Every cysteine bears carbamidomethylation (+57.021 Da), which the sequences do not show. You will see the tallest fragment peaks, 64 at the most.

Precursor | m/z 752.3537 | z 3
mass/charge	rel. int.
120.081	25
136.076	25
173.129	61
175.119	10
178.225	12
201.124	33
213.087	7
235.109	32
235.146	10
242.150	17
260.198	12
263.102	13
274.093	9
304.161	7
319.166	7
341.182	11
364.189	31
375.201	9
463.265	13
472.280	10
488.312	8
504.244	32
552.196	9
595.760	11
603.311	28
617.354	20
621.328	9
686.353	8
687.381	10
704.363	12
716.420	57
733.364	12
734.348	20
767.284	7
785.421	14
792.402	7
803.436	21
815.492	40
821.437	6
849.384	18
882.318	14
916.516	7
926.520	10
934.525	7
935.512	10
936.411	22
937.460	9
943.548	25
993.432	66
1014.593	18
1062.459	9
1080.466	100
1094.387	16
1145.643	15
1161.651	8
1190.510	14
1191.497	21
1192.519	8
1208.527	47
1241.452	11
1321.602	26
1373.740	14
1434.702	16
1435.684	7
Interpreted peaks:
y2 +LK	260.198
y4 +LD	488.312
y5 +E	617.354
y6 +V	716.420
y7 +V	815.492
y8 +Q	943.548
y8++	472.280
y9 +A	1014.593
y10 +F	1161.651
y12 +PD	1373.740
y12++	687.381
b2 +DF	263.102
b5 +SDS	552.196
b7 +SQ	767.284
b8 +D	882.318
b10 +PD	1094.387
b11 +F	1241.452
y8-NH3	926.520
y8-H2O++	463.265
a2	235.109
imm(F)	120.081
Assignment: DFSDSSQDPDFAQVVELDLK
ID confidence: secure
Modified residues: none
Error: +5.1 ppm
Bonds covered: 12 of 19
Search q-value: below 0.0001
Stretches of unproven order: D1-F2, S3-S5, S6-Q7, P9-D10, L17-D18, L19-K20
Apparently also in the isolation window: SIYVSATVILQSGSDMVEAER, charge 3, m/z 752.39; its peaks: y1 175.119, b2 201.124, y2 304.161, b3 364.189, y3 375.201, y4 504.244, y5 603.311, b6 621.328, y7 849.384, b9 934.525, y8 936.411, y9 993.432, y10 1080.466, y11 1208.527, y13 1434.702

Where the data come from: Digested with trypsin. Setup: Orbitrap Fusion Lumos, HCD.